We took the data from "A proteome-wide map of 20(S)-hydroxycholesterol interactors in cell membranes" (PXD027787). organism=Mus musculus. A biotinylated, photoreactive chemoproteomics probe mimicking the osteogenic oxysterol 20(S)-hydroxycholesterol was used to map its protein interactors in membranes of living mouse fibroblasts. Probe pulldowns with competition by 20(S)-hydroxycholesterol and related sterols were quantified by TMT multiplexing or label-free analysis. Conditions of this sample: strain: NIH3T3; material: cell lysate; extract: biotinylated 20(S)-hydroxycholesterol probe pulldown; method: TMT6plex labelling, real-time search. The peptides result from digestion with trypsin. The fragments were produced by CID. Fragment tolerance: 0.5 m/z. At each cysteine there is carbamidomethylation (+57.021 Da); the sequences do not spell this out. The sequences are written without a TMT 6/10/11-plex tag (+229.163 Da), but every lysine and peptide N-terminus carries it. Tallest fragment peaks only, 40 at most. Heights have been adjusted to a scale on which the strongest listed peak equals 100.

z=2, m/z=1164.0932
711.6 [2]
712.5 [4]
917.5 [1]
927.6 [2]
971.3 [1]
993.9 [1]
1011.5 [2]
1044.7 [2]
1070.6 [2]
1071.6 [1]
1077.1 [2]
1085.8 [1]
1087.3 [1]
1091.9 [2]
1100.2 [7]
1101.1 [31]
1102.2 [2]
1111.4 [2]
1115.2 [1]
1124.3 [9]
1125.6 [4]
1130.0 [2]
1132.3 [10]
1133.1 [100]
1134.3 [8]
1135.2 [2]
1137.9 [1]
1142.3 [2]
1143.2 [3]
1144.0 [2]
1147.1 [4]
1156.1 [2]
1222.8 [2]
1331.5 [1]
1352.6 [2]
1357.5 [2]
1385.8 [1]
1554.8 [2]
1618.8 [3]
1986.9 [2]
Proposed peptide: LGPVDM(+15.99)LVNCAGTSM(+15.99)SGK (confidence 60%)
Precursor neutral mass: 2326.172 Da
Fragment matches: 711.6 b5; 1125.6 y9-H2O